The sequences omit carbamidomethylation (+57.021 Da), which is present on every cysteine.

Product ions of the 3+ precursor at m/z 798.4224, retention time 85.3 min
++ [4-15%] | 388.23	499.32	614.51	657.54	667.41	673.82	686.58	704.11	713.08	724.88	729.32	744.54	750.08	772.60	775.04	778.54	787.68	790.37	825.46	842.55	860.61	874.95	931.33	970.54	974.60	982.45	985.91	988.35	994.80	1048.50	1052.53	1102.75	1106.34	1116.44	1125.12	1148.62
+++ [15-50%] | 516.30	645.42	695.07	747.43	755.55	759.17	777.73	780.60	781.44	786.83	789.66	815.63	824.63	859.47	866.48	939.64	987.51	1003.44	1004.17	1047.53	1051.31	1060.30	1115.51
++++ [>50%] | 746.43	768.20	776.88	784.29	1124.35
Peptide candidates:
- SGEGGRLFGSVTSK[Carbamyl]QITEQLQK [85%]
- something else [15%]
Modified residues: carbamylation on K14
Formula: C101H169N31O36
Bonds covered: 10 of 21
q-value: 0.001
Protein's organism: Bacillus subtilis
Precursor neutral mass: 2392.245 Da
Order not shown by the fragments: S1-V11, S13-K14
Fragment assignments: 388.23 y3, 516.30 y4, 645.42 y5, 746.43 y6, 859.47 y7, 987.51 y8, 673.82 y11(2+), 1047.53 b11, 1148.62 b12, 704.11 b14(2+), 768.20 b15(2+), 824.63 b16(2+), 874.95 b17(2+), 939.64 b18(2+), 1060.30 b20(2+), 1124.35 b21(2+), 499.32 y4-17, 970.54 y8-17, 744.54 y20-18(3+), 1003.44 b19(2+) or y17(2+), 747.43 y6 M+1, 860.61 y7 M+1, 988.35 y8 M+1, 1048.50 b11 M+1

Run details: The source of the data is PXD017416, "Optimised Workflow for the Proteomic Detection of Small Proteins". Species: Bacillus subtilis subsp. subtilis str. 168. Experimental condition: strain: 168 trp+; material: cells; extract: Lys-C digest; method: LTQ Orbitrap Elite, CID. The experiment used CID for fragmentation. Fragment tolerance: 0.5 m/z.